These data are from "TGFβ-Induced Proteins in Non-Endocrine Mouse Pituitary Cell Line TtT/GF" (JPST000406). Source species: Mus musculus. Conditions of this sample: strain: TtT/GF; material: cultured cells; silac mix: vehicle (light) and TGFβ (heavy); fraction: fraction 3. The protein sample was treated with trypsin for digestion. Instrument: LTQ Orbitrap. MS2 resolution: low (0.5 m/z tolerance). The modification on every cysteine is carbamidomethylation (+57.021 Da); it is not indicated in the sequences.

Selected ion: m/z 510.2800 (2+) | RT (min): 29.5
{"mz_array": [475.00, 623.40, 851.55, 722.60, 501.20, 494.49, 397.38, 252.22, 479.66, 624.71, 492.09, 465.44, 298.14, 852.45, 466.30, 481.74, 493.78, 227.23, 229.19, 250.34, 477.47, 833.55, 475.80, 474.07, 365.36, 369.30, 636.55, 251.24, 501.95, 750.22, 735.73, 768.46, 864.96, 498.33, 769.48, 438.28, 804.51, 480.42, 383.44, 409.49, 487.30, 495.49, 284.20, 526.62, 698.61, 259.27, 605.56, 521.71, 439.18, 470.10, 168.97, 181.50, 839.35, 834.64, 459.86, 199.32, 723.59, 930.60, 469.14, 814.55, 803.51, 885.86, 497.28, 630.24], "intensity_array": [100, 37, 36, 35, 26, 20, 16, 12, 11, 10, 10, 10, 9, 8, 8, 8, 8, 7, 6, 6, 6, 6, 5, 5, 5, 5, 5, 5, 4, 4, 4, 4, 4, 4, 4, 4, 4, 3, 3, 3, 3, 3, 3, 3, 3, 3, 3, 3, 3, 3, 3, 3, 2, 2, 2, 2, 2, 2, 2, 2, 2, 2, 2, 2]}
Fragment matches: y3 (397.38), y4 (494.49), y7 (833.55), y8(2+) (481.74), b6 (623.40), p-H2O(2+) (501.20), y4 isotope (495.49), y7 isotope (834.64)
Putative peptide: GEPELPIHK [80%]
Observed mass: 1018.545 Da